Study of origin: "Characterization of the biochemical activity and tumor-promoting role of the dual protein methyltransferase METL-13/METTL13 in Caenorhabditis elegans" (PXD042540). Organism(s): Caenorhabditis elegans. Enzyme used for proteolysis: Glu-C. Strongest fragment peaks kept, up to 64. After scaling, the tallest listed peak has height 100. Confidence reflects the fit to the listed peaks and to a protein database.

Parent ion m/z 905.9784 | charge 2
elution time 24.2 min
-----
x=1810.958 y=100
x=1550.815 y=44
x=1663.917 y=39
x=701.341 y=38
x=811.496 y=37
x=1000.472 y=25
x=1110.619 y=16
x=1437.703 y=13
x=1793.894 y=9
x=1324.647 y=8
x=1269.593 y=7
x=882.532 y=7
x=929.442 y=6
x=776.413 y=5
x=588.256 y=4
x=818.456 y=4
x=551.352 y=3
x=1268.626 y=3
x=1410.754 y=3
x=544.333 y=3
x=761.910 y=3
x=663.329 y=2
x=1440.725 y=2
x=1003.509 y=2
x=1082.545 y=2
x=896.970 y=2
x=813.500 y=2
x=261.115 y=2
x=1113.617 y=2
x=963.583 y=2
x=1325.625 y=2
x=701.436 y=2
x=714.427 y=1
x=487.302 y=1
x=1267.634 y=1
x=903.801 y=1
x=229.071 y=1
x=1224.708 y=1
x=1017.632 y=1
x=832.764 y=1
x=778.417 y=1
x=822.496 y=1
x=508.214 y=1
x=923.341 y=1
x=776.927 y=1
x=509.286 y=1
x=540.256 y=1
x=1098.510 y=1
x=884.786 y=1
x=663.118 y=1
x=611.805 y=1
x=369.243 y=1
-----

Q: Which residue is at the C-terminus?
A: Glutamate [E].

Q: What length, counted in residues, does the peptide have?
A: Number of residues: 17.

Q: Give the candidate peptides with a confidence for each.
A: GQRMDIPMAPGLGLLLE - 0.99

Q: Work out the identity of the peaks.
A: 1810.96 is precursor | 1550.82 is b15 | 1663.92 is b16 | 701.34 is b6 | 811.50 is y8 | 1000.47 is b9 | 1110.62 is y11 | 1324.65 is b13 | 882.53 is y9 | 929.44 is b8 | 588.26 is b5 | 551.35 is internal PGLGLL | 544.33 is y5 | 896.97 is precursor-H2O++ | 714.43 is y7 | 1267.63 is b12 | 540.26 is b10-H2O++

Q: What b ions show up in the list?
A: b5, b6, b8, b9, b12, b13, b15 and b16.